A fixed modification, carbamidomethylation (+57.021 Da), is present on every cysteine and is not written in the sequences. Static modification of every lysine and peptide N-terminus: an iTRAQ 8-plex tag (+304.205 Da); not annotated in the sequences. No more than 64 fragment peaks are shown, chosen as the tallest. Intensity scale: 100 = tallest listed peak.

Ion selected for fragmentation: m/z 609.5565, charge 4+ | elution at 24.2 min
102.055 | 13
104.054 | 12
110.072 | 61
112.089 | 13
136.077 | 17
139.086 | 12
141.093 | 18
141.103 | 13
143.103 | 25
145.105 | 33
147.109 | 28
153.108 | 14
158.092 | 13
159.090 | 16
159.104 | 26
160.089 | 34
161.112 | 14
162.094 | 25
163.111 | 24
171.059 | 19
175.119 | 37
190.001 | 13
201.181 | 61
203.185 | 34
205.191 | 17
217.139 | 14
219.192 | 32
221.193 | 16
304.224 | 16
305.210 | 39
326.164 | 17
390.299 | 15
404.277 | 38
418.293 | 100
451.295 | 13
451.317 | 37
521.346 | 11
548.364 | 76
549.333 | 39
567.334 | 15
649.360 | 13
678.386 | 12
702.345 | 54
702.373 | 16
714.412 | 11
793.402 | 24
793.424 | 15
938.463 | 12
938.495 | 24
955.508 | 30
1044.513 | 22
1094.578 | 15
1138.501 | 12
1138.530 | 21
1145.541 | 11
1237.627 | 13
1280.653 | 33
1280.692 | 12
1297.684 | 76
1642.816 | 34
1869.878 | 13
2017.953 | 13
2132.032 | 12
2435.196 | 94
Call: LMEDTEDWRPRPGTGQSR (probable, 90%)
Mods: only the fixed ones
Chemical formula: C95[13C]7H163N32[15N]O34S
Monoisotopic mass: 2434.1966 Da
Intensity explained: 43%
Measured neutral mass: 2434.197 Da
Stretches of unproven order: T5-D7, W8-R9, P10-R11, P12-S17
Matched peaks: [(102.055, "E immonium"), (104.054, "M immonium"), (158.092, "y1-NH3+"), (159.090, "W immonium"), (175.119, "y1+"), (390.299, "a1+"), (418.293, "b1+"), (521.346, "a2+"), (549.333, "b2+"), (649.360, "y11++"), (678.386, "b3+"), (702.345, "y7+"), (793.402, "b4+"), (938.495, "y9-NH3+"), (955.508, "y9+"), (1094.578, "y10-NH3+"), (1138.530, "b7+"), (1280.653, "y11-NH3+"), (1297.684, "y11+"), (1642.816, "y14+"), (1869.878, "y16-NH3+"), (2017.953, "y17+"), (2435.196, "precursor+")]

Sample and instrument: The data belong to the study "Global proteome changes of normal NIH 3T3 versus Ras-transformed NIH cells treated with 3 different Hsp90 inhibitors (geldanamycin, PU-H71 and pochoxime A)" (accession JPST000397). Organism(s): Mus musculus. Conditions of this sample: material: cultured fibroblast cells; time: 24 h treatment; medium: DMEM with 10% fetal bovine serum; mixed in run: normal NIH-3T3 and Ras-transformed NIH-3T3 cells treated with vehicle (DMSO), geldanamycin, PU-H71 or pochoxime A. Cleavage enzyme: trypsin. The mass spectrometer was TripleTOF 5600.